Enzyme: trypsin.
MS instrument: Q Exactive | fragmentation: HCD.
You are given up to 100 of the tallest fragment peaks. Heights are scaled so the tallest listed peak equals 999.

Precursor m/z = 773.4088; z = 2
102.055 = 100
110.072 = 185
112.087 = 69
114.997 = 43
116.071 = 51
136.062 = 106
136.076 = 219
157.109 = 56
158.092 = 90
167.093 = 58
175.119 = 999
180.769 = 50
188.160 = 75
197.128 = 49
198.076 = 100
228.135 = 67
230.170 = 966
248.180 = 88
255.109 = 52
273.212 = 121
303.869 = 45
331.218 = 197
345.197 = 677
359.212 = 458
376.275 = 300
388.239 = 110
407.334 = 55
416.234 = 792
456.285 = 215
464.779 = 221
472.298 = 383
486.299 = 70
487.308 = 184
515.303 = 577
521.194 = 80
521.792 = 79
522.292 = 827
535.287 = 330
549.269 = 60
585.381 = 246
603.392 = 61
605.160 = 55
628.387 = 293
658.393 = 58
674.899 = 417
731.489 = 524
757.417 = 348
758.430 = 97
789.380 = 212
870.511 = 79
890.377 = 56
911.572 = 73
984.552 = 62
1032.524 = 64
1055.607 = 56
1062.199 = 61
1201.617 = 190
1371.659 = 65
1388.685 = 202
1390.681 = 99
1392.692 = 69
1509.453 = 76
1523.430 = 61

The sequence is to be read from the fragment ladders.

The 2+ precursor ion, m/z 773.4088, has neutral mass 1544.803 Da.

The y ions, taken from the C-terminus, build up from water plus a proton (19.018):
y1 175.119: +156.101 = R
y ion 789.380: +614.261 = a stretch that the mass alone does not identify
y ion 1201.617: +412.237 = a stretch that the mass alone does not identify
Final y -> MH+: 344.19 = D with the terminal +229.16

Stepping through the b ions from the N-terminus, beginning from a proton (1.007):
b1 345.197: +344.190 = D with the terminal +229.16
b2 416.234: +71.037 = A
b3 515.303: +99.069 = V
b4 628.387: +113.084 = L/I
b6 870.511: +242.124 = maybe E + L/I; order not shown
b7 984.552: +114.041 = N

Joining the ladders at b 628.387 and y 789.380: 129.05 = E
Joining the ladders at b 870.511 and y 789.380: 113.07 = L/I
Joining the ladders at b 984.552 and y 175.119: 387.15 = a stretch that the mass alone does not identify

These singly charged ions give only part of the sequence: [+229.1629]-DAVLELN<gap 387.15>R. Leu and Ile weigh the same, so both are written L.

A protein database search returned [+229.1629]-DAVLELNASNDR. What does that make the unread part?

387.15: ASND, 387.139 by calculation
Calculated mass 1544.800 Da; observed 1544.803 Da.

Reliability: firm
Interpreted peaks: 102.055: immonium E | 112.087: immonium R-17 | 157.109: y1-18 | 158.092: y1-17 | 175.119: y1 | 230.170: tag ion | 345.197: b1 | 388.239: a2 | 416.234: b2 | 487.308: a3 | 515.303: b3 | 628.387: b4 | 789.380: y7 | 870.511: b6 | 984.552: b7 | 1201.617: y11